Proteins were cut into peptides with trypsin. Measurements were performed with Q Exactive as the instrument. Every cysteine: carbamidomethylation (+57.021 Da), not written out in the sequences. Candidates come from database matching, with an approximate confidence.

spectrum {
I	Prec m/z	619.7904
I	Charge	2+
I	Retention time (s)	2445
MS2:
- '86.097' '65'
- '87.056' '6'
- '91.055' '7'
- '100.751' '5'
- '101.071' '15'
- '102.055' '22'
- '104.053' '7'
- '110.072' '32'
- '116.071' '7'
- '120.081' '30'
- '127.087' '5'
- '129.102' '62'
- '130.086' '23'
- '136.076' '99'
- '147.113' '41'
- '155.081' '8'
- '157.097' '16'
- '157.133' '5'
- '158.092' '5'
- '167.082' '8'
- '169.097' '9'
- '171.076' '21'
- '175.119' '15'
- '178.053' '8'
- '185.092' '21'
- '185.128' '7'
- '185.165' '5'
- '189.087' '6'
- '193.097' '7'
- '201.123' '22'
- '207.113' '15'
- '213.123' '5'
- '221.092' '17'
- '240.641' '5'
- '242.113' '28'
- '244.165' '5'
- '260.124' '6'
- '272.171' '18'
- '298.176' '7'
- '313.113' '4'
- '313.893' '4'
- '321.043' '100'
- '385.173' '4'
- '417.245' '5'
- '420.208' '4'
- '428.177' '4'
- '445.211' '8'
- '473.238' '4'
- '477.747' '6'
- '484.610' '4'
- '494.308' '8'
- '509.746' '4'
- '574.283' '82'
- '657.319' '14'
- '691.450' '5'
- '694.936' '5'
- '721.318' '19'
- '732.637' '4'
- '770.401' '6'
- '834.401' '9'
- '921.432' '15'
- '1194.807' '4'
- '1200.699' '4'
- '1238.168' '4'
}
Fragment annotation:
147.113: y1 +K
420.208: y4 +GSE
574.283: y6 +PG
721.318: y7 +M[Oxidation]
834.401: y8 +L
921.432: y9 +S
509.746: y10^2 +P
221.092: b2 +YG
129.102: y1-H2O
130.086: y1-NH3
657.319: y7-CH4SO
770.401: y8-CH4SO
477.747: y10-CH4SO^2
193.097: a2
242.113: internal GPS
298.176: internal PSL
428.177: internal PGGSE
445.211: internal PSLM[Oxidation]
86.097: L/I immonium
102.055: E immonium
104.053: M immonium
136.076: Y immonium
Proposed peptides:
#1 YGPSLM[Oxidation]PGGSEK - 99%
PTMs: oxidation on M6; Calculated monoisotopic mass: 1237.5649 Da; Precursor mass error: +1.1 ppm; Share of listed intensity explained: 54%; Neutral mass: 1237.566 Da